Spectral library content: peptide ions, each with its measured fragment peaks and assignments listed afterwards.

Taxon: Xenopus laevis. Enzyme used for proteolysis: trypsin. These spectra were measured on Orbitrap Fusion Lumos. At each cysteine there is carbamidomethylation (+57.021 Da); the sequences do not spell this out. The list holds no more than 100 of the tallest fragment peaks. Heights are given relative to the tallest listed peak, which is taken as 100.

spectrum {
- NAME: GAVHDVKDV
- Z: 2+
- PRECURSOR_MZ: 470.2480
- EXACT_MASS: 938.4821
#m/z	相対強度	帰属
101.071	14.5	a2
105.350	8.2
110.065	6.7
110.071	68.5	Imm-H
118.086	18.4	y1
125.485	11.6
129.066	11.3	b2
129.102	56.3
172.799	11.2
172.883	100.0
187.107	22.3
194.770	14.0
233.113	40.3	y2
237.136	18.1	internal VH
240.570	13.8
253.094	26.1	internal HD
266.127	29.5
337.197	14.6	a4
347.682	20.3	y6-H2O^2
356.688	33.3	y6^2
361.210	20.9	y3
365.194	15.5	b4
394.899	35.5
411.708	23.4	b8^2
420.714	35.1
480.224	33.8	b5
488.880	18.2
574.329	32.1
575.323	20.9
579.288	37.1	b6
673.394	39.3
712.361	27.7	y6
}
Estimated confidence: 99%